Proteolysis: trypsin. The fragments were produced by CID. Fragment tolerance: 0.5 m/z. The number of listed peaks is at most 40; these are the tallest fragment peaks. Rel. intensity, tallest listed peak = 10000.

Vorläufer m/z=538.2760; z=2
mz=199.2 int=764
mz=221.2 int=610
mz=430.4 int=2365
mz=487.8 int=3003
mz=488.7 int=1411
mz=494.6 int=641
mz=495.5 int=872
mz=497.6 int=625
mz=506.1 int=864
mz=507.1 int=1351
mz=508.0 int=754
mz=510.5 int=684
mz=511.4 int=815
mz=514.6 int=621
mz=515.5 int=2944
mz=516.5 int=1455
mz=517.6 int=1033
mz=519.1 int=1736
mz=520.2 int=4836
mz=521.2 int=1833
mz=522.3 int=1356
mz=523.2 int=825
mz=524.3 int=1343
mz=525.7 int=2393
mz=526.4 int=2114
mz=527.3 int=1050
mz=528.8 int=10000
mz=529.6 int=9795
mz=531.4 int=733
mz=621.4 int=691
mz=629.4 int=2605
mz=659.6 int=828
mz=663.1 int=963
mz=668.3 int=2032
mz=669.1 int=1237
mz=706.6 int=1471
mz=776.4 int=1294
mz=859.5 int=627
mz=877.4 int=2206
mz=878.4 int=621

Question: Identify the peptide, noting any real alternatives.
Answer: TPTFNPEAAK (99%)

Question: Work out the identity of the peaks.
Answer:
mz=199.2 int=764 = b2
mz=221.2 int=610 = ?
mz=430.4 int=2365 = ?
mz=487.8 int=3003 = y9++
mz=488.7 int=1411 = ?
mz=494.6 int=641 = ?
mz=495.5 int=872 = ?
mz=497.6 int=625 = ?
mz=506.1 int=864 = ?
mz=507.1 int=1351 = ?
mz=508.0 int=754 = ?
mz=510.5 int=684 = ?
mz=511.4 int=815 = ?
mz=514.6 int=621 = ?
mz=515.5 int=2944 = y5
mz=516.5 int=1455 = ?
mz=517.6 int=1033 = ?
mz=519.1 int=1736 = ?
mz=520.2 int=4836 = ?
mz=521.2 int=1833 = ?
mz=522.3 int=1356 = ?
mz=523.2 int=825 = ?
mz=524.3 int=1343 = ?
mz=525.7 int=2393 = ?
mz=526.4 int=2114 = ?
mz=527.3 int=1050 = ?
mz=528.8 int=10000 = p-H2O++
mz=529.6 int=9795 = ?
mz=531.4 int=733 = ?
mz=621.4 int=691 = ?
mz=629.4 int=2605 = y6
mz=659.6 int=828 = ?
mz=663.1 int=963 = ?
mz=668.3 int=2032 = ?
mz=669.1 int=1237 = ?
mz=706.6 int=1471 = ?
mz=776.4 int=1294 = y7
mz=859.5 int=627 = y8-H2O
mz=877.4 int=2206 = y8
mz=878.4 int=621 = y8 13C

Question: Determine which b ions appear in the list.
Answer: b2.

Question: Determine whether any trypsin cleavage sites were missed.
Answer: Count: 0.

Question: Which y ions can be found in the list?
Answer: y5, y6, y7, y8 and y9.